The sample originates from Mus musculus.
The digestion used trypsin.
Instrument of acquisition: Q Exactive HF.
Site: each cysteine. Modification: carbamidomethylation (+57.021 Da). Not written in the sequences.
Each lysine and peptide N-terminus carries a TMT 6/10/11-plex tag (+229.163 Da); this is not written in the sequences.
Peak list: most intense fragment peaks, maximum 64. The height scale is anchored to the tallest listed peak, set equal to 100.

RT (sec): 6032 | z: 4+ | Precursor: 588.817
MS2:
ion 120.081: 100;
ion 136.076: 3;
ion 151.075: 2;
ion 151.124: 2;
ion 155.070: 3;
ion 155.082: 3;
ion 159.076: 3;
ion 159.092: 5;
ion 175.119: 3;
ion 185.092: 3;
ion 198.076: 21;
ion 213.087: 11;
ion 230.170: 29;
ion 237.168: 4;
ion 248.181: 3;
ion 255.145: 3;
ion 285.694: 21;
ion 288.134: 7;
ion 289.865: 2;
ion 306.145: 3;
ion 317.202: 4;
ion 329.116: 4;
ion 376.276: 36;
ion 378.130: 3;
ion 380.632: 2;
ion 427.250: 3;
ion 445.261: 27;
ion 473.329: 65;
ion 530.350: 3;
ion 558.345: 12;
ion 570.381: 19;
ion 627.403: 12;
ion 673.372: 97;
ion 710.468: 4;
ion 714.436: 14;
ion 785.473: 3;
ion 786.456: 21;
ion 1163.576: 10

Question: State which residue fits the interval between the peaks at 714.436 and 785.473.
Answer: The match is alanine (A): gap 71.037, residue mass 71.037.

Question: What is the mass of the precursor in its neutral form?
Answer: In daltons, 2351.239, from (m/z − 1.00728) × 4.

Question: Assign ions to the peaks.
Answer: 376.276 = y1, 473.329 = y2, 237.168 = y2(2+), 570.381 = y3, 285.694 = y3(2+), 627.403 = y4, 714.436 = y5, 785.473 = y6, 317.202 = b1, 445.261 = b2, 558.345 = b3, 673.372 = b4, 786.456 = b5, 1163.576 = b8, 427.250 = b2-H2O, 530.350 = a3, 155.082 = internal-GP, 159.076 = internal-GT, 288.134 = internal-GTF-H2O, 306.145 = internal-GTF, 378.130 = internal-FDD, 120.081 = immonium F, 230.170 = whole tag

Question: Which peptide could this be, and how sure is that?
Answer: SQLDLFDDVGTFASGPPK (99%)